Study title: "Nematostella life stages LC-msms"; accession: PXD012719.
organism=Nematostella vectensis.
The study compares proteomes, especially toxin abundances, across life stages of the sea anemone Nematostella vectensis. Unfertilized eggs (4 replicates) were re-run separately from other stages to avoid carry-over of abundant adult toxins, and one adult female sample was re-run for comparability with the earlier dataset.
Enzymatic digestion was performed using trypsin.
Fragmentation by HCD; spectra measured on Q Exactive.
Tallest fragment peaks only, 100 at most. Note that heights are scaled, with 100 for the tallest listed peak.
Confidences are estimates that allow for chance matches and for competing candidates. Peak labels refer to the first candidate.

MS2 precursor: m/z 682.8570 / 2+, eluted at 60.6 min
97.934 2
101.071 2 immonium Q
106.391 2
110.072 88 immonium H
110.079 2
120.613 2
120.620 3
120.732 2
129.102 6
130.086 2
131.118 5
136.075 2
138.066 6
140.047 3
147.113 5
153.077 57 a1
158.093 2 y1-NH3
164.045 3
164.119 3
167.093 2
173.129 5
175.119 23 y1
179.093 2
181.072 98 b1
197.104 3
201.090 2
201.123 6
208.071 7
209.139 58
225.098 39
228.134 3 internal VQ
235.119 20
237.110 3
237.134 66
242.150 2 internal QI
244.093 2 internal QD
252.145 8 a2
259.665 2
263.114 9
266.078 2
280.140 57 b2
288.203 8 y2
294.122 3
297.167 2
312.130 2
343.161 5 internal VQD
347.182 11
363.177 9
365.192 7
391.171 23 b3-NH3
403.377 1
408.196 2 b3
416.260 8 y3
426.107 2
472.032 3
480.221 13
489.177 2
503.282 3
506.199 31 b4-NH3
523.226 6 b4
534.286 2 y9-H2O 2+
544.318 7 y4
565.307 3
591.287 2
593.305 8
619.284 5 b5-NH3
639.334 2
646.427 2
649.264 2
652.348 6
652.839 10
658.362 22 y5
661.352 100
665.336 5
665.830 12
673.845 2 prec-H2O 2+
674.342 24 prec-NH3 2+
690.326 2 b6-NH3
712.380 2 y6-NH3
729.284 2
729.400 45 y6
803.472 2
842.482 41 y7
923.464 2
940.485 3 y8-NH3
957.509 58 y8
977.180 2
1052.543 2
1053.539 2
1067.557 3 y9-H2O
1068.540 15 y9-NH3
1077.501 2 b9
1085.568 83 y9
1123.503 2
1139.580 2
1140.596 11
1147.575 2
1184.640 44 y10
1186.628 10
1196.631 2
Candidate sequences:
- [Carbamyl]-HVQDLANQQIR - fairly confident, 85%
Molecular formula: C56H93N21O19; Theoretical neutral mass: 1363.6957 Da; Matched intensity: 60%; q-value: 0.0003; Protein match: Uncharacterized protein (NEMVEDRAFT_v1g243880, A7SA31); Residues: 87-97; Observed mass: 1363.699 Da; Residues whose order the peaks leave open: none